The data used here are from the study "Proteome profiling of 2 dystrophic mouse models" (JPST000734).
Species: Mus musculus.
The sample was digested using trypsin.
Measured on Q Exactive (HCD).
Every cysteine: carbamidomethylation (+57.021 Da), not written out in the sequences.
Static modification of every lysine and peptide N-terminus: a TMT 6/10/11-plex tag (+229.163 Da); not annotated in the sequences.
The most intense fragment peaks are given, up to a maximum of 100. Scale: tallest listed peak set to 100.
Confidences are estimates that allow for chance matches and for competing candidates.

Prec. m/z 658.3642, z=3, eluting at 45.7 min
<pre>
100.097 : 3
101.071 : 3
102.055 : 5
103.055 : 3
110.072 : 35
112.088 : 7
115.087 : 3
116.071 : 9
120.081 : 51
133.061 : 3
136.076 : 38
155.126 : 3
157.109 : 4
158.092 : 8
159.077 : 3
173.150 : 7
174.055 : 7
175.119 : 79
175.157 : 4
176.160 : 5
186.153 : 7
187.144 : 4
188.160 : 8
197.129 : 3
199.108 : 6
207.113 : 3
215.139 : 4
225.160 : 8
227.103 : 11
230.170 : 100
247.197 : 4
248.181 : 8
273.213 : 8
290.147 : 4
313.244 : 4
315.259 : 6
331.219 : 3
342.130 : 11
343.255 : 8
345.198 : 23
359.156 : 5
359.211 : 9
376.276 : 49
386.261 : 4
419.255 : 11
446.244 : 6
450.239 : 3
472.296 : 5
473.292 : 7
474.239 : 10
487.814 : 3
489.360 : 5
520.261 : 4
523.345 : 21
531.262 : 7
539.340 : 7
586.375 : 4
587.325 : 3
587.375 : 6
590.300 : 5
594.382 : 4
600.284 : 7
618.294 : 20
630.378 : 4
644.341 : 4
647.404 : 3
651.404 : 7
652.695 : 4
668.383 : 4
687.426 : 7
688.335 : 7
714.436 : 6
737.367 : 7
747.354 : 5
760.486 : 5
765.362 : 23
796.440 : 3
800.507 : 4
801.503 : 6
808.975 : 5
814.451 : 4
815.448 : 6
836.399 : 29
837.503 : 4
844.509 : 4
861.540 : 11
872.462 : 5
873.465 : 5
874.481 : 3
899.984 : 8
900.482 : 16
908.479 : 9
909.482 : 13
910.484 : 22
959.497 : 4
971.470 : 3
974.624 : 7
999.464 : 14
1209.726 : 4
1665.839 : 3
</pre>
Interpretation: DEGSFAYLTIKDR (0.99)
Intensity explained: 53%; Bond coverage: 12 of 12; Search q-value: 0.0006; Protein: Damage-control phosphatase ARMT1 (Armt1, A6H630); Location: 12-24; Species: Mus musculus; Precursor neutral mass: 1972.071 Da; Order not shown by the fragments: none
Peaks accounted for:
230.17: cleaved tag
175.12: y1
120.08: F immonium
136.08: Y immonium
836.40: b6
345.20: b1
765.36: b5
618.29: b4
900.48: b12^2 13C
999.46: b7
861.54: y5
474.24: b2
899.98: b12^2
158.09: y1-17
974.62: y6
737.37: a5
112.09: R-17 immonium
600.28: b4-18
687.43: TIKD internal
531.26: b3
446.24: a2
760.49: y4
590.30: a4
747.35: b5-18
102.06: E immonium
586.38: IKD internal
630.38: y3-17
157.11: y1-18
290.15: y2
844.51: y5-17
652.70: precursor-17^3
647.40: y3
487.81: y6^2
971.47: a7